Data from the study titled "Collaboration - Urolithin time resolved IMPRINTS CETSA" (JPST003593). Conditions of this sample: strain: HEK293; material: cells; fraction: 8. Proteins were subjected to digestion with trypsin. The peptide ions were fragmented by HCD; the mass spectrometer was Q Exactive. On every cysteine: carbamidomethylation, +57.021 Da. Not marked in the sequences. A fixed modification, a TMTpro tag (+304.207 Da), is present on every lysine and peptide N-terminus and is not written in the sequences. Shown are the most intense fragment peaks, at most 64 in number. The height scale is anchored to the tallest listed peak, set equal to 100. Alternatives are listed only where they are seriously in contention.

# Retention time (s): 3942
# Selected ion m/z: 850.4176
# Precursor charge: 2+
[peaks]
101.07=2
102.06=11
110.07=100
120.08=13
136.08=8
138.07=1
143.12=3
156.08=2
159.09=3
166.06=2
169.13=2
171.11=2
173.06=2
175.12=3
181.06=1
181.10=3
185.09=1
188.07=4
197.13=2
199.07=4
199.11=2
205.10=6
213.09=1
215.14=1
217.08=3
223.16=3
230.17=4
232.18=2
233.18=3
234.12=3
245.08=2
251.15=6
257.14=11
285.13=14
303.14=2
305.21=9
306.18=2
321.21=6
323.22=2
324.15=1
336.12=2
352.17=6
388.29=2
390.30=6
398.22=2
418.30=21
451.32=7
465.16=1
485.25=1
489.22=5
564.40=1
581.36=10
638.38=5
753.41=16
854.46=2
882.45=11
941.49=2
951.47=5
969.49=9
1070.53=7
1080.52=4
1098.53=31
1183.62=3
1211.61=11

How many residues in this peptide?
Peptide length = 11 residues.

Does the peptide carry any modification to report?
None to report.

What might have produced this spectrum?
  LYGDESELHFW | high, 99%

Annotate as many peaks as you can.
mz,ion
205.10,y1+
352.17,y2+
489.22,y3+
418.30,b1+
581.36,b2+
638.38,b3+
753.41,b4+
882.45,b5+
969.49,b6+
1098.53,b7+
1211.61,b8+
951.47,b6-H2O+
1080.52,b7-H2O+
390.30,a1+
854.46,a5+
941.49,a6+
1070.53,a7+
1183.62,a8+
173.06,internal GD
199.07,internal ES-H2O
217.08,internal ES
223.16,internal LH-CO
245.08,internal DE
251.15,internal LH
257.14,internal HF-CO
285.13,internal HF
336.12,internal YGD
398.22,internal LHF
465.16,internal YGDE
102.06,Imm-E
110.07,Imm-H
120.08,Imm-F
136.08,Imm-Y
159.09,Imm-W
305.21,whole tag

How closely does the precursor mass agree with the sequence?
The theoretical m/z is 850.4180, which gives an error of -0.5 ppm.

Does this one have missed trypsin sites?
No.

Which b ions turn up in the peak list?
b1, b2, b3, b4, b5, b6, b7 and b8.